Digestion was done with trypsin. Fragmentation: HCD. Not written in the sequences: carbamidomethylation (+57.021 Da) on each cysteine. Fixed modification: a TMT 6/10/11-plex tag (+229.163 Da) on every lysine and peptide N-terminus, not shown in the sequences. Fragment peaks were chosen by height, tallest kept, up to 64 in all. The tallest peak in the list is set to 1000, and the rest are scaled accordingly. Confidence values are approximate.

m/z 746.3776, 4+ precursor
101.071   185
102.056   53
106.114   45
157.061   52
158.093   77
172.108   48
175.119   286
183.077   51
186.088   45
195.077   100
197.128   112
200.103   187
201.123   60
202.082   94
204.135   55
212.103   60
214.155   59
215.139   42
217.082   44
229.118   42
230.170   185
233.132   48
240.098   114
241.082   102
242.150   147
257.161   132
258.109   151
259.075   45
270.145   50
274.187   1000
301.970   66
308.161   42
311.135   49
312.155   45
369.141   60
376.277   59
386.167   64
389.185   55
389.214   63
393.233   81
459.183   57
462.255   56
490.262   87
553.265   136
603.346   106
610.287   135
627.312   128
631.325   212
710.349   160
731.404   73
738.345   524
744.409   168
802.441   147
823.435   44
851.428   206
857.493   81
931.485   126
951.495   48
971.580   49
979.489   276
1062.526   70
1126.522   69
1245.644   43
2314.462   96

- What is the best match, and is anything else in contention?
  YCGQLQM[Oxidation]IQEQISNLEAQITDVR
Reliability: 99%
Lower-ranked matches: -

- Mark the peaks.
  y_2 (274.187), b_4 (738.345), y_1 (175.119), b_6 (979.489), b_5 (851.428), internal AQ (200.103), tag ion (230.170), imm. Q (101.071), a_4 (710.349), internal QE (258.109), internal QL (242.150), y_7 (802.441), b_2 (553.265), b_3 (610.287), y_2-NH3 (257.161), y_8 (931.485), internal QE-H2O (240.098), internal IT-H2O (197.128), y_5 (603.346), internal SN (202.082), y_4 (490.262), b_1 (393.233), y_1-NH3 (158.093), y_6 (731.404), b_7-CH4SO (1062.526), b_7 (1126.522), internal QEQ (386.167), y_3 (389.214), internal IS (201.123), internal QL-CO (214.155), internal LQM[Oxidation] (389.185), imm. E (102.056), a_6 (951.495), internal AQ-CO (172.108), internal GQ (186.088), internal TD (217.082), a_5 (823.435), y_11 (1245.644), internal IT (215.139)

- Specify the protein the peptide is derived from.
  Keratin, type I cytoskeletal 9 (KRT9, P35527, Homo sapiens), residues 405 to 427.

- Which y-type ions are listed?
  y1, y2, y3, y4, y5, y6, y7, y8 and y11.